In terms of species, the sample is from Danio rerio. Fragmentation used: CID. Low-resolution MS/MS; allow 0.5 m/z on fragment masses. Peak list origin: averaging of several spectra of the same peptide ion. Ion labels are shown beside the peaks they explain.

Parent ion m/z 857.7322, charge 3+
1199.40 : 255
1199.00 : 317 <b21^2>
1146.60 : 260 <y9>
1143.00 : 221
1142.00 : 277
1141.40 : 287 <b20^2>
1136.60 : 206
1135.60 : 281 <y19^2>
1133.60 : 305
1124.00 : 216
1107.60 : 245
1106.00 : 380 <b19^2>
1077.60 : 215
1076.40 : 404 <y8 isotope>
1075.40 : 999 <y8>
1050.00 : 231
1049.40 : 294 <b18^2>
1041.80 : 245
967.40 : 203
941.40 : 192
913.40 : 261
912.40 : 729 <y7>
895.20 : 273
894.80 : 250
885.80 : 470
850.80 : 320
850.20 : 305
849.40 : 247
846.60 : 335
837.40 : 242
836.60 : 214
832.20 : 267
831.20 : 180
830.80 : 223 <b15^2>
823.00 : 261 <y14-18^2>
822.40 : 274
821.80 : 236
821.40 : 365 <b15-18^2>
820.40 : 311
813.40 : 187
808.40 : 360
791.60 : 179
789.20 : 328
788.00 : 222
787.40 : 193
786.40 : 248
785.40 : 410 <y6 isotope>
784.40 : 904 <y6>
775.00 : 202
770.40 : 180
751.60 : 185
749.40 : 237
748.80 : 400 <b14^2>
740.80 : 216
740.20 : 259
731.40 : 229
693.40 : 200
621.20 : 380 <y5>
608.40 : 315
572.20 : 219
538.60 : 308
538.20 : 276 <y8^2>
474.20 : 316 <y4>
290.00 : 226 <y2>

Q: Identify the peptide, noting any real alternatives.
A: TEAPPHIYSISDNAYQYM(ox)LADR, 0.99

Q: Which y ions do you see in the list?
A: y2, y4, y5, y6, y7, y8, y9 and y19.

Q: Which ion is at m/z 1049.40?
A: What appears at m/z 1049.40 is b18^2, namely the first 18 residues (TEAPPHIYSISDNAYQYM), charge 2+.

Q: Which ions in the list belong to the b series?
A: b14, b15, b18, b19, b20 and b21.